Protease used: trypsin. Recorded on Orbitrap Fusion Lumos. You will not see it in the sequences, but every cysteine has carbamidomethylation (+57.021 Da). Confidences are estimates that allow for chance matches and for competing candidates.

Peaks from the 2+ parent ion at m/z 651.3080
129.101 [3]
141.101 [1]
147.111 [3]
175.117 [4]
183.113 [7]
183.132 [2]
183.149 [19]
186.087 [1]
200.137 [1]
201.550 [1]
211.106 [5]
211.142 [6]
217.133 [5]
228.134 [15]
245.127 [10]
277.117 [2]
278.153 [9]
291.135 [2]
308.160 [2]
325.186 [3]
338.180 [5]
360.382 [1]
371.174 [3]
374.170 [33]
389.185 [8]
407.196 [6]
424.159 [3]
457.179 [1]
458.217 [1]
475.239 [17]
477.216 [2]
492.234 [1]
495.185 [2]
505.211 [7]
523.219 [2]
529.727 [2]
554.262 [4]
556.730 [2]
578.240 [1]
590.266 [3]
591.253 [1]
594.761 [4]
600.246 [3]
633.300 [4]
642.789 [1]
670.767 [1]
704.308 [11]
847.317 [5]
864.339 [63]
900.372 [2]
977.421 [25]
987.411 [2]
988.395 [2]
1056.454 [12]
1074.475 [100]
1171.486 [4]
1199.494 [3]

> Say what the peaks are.
175.117 -> y1 | 338.180 -> y2 | 475.239 -> y3 | 590.266 -> y4 | 704.308 -> y5 | 864.339 -> y6 | 977.421 -> y7 | 1074.475 -> y8 | 594.761 -> y9^2 | 228.134 -> b2 | 325.186 -> b3 | 458.217 -> y3-NH3 | 847.317 -> y6-NH3 | 424.159 -> y6-NH3^2 | 1056.454 -> y8-H2O | 1171.486 -> y9-NH3 | 211.106 -> b2-NH3 | 308.160 -> b3-NH3 | 200.137 -> a2 | 642.789 -> precursor-NH3^2 | 183.149 -> int. PI-CO | 211.142 -> int. PI | 371.174 -> int. PIC | 600.246 -> int. PICND

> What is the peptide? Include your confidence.
INPICNDHYR
Chance of being right: 99%
Runners-up: none

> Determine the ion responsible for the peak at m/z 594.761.
m/z 594.761: y9^2, the last 9 residues (NPICNDHYR), charge 2+.

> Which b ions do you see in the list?
b2 and b3.

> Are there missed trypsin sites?
None present.

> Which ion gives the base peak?
m/z 1074.475: y8, the last 8 residues (PICNDHYR), charge 1+.